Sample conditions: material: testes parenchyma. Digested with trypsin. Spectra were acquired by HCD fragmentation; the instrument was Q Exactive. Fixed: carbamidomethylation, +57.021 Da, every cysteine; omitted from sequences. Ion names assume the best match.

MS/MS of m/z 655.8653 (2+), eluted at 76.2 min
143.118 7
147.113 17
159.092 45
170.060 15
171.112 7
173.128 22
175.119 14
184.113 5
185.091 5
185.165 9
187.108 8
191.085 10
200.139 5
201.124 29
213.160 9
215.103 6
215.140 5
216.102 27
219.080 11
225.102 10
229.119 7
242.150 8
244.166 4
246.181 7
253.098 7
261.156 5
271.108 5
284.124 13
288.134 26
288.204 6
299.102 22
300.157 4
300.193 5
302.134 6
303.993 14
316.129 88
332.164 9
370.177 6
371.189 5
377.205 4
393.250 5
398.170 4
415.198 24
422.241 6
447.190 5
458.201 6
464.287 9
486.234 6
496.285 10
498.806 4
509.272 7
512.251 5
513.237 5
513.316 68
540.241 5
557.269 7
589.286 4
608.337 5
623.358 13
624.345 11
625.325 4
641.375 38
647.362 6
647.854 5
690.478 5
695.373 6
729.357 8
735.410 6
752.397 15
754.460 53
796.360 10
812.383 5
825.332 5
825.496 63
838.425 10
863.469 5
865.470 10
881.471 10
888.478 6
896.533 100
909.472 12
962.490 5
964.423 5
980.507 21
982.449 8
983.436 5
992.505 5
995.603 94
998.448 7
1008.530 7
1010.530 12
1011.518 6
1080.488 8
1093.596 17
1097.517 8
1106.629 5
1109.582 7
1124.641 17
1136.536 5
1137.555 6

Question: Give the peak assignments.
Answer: 175.119 y1 +R, 288.204 y2 +L, 513.316 y4 +PQ, 641.375 y5 +Q, 754.460 y6 +L, 825.496 y7 +A, 896.533 y8 +A, 995.603 y9 +V, 1124.641 y10 +E, 316.129 b2 +WE, 415.198 b3 +V, 486.234 b4 +A, 557.269 b5 +A, 496.285 y4-17, 624.345 y5-17, 1106.629 y10-18, 288.134 a2, 143.118 internal VA-28, 171.112 internal VA, 201.124 internal EV-28, 229.119 internal EV, 242.150 internal LQ, 300.157 internal EVA, 159.092 Imm-W

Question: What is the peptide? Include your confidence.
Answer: WEVAALQPQLR (99%)

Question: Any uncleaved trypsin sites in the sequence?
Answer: Zero missed sites.

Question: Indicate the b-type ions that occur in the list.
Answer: b2, b3, b4 and b5.

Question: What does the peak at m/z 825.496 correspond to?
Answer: The signal at m/z 825.496 corresponds to y7, namely the last 7 residues (ALQPQLR), charge 1+.

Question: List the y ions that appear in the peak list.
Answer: y1, y2, y4, y5, y6, y7, y8, y9 and y10.